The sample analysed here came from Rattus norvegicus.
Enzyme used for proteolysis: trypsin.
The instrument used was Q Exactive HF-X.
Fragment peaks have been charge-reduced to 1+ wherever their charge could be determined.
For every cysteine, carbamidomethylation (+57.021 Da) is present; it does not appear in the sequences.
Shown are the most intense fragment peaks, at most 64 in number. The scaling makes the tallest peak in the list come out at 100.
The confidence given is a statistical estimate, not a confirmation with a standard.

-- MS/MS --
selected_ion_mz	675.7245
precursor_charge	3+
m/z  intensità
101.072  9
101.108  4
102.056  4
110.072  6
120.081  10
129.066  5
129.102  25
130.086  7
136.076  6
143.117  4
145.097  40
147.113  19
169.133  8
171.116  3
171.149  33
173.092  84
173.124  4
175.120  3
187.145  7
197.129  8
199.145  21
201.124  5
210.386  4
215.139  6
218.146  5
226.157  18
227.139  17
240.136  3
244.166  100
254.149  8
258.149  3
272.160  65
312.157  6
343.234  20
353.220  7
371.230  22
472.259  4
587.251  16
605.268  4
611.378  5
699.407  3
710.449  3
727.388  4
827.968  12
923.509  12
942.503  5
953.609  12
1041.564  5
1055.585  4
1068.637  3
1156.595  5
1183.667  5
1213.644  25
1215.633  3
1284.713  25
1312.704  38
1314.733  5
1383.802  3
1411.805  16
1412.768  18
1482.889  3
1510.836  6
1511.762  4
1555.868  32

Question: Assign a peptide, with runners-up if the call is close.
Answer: TAVVVGTITDDVRILEVPK - 0.99

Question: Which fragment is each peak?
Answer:
147.113: y1
244.166: y2
343.234: y3
953.609: y8
1068.637: y9
1183.667: y10
1284.713: y11
699.407: y12++
1555.868: y14
827.968: y15++
173.092: b2
272.160: b3
371.230: b4
129.102: y1-H2O
130.086: y1-NH3
226.157: y2-H2O
227.139: y2-NH3
254.149: b3-H2O
353.220: b4-H2O
145.097: a2
169.133: internal VP-CO
171.149: internal VV-CO
187.145: internal TI-CO
197.129: internal VP
199.145: internal VV
215.139: internal TI
101.108: Imm-K
102.056: Imm-E

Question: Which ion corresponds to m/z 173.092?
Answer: m/z 173.092, ion b2, the first 2 residues (TA), charge 1+.

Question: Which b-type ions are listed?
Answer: b2, b3 and b4.